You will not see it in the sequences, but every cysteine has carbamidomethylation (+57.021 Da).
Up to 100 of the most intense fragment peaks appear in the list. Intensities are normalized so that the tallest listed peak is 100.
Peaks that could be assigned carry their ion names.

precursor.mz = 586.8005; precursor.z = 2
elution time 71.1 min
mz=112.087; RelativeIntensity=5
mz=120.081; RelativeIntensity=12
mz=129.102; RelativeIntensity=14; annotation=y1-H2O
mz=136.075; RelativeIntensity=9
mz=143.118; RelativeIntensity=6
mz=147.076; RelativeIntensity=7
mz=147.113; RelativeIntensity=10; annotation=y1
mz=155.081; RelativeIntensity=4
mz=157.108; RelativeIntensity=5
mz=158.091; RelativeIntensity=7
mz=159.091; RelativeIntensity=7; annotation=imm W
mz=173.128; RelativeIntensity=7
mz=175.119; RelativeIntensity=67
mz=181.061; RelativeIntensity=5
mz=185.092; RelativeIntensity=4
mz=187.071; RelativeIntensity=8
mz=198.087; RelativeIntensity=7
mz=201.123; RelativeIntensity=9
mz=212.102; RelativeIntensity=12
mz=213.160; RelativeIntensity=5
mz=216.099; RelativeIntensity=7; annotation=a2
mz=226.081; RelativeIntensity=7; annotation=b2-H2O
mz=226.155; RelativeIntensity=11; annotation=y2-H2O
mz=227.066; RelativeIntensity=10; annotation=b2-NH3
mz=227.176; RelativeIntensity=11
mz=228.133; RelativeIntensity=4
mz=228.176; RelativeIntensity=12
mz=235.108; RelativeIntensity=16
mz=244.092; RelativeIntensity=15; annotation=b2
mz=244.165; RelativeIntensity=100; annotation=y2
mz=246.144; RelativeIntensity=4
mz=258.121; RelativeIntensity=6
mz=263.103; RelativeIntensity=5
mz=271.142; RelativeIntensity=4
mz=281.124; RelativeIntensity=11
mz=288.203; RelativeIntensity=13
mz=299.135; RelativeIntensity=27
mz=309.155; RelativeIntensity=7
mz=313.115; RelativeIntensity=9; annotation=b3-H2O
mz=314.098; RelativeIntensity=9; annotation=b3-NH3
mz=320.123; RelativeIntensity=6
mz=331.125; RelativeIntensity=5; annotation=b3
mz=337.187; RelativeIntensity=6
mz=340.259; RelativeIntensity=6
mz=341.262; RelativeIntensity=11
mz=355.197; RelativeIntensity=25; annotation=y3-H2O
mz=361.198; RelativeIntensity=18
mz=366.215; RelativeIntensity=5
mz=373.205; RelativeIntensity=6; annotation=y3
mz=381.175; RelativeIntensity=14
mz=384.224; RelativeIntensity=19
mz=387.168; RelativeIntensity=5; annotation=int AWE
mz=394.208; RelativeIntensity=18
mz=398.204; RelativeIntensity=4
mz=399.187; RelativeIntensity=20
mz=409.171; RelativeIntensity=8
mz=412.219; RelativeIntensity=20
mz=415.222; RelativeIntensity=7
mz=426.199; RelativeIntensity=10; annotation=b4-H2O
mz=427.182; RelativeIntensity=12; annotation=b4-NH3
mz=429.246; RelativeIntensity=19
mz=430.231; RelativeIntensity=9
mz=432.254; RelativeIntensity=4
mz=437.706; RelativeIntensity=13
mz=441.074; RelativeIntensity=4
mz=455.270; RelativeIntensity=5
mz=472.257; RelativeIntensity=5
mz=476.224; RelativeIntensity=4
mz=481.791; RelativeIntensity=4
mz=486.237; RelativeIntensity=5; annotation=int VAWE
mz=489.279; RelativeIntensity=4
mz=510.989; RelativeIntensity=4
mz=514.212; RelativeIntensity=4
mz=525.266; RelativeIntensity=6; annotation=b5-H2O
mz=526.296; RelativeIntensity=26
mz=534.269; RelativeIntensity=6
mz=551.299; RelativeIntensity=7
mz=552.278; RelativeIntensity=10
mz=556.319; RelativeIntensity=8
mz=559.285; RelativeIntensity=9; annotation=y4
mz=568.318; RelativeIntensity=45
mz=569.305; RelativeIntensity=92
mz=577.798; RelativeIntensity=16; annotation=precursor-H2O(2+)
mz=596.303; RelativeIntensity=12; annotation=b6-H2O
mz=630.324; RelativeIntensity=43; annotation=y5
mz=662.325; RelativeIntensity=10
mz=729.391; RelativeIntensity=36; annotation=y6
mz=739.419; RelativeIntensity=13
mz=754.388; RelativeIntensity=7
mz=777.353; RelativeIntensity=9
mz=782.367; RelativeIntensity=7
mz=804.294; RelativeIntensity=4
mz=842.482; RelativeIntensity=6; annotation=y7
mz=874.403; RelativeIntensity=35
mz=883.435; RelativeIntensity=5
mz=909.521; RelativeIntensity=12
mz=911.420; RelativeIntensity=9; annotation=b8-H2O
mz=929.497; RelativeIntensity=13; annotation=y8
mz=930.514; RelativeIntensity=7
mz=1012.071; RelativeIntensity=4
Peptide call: QDSLVAWEPK
Estimated confidence: almost certain, 99%
Molecular formula: C53H81N13O17
Precursor mass error: -0.8 ppm
Share of listed intensity explained: 33%
Residues whose order the peaks leave open: Q1-D2

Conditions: Taxon: Arabidopsis thaliana. Digestion of the proteins employed trypsin. The fragmentation method was HCD, and the measurements were made on Orbitrap Fusion Lumos.